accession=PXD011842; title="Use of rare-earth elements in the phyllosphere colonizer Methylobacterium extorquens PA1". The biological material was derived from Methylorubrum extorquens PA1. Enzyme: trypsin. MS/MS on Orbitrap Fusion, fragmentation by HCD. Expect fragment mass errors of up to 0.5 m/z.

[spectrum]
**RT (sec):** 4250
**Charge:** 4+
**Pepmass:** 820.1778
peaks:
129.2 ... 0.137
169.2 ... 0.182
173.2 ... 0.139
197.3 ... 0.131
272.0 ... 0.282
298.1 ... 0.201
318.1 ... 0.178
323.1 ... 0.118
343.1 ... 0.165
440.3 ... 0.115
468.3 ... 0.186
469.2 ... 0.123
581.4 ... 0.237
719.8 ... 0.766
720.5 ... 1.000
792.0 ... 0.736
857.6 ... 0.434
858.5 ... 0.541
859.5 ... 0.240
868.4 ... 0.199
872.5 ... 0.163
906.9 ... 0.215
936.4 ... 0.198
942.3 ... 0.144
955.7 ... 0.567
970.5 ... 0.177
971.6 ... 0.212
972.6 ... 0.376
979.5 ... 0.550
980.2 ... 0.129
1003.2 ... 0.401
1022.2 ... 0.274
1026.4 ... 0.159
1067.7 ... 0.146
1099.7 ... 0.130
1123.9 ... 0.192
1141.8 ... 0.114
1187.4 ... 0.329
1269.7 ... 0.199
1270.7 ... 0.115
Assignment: GDVAAFDASAPPKPAPAVAFKGPDGAPTDLASLR, 90%
Monoisotopic mass: 3276.6779 Da
Precursor error: +1.3 ppm
Explained intensity: 43%
Cleavages seen: 12 of 33
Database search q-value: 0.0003
From protein: Redoxin domain protein (Mchl_3611, B7KW74)
Species: Methylorubrum extorquens
Order not fixed by the main ion series: G1-D2, F6-D7, A8-A10, P14-A15, P16-A17, V18-K21, G22-A26, P27-R34
Assignments: 872.5 [y8], 1269.7 [y13], 857.6 [y17^2], 942.3 [y19^2], 1026.4 [y21^2], 1187.4 [y24^2], 792.0 [y24^3], 868.4 [y27^3], 955.7 [y29^3], 979.5 [y30^3], 1003.2 [y31^3], 173.2 [b2], 272.0 [b3], 343.1 [b4], 1099.7 [b12], 1270.7 [y13 13C]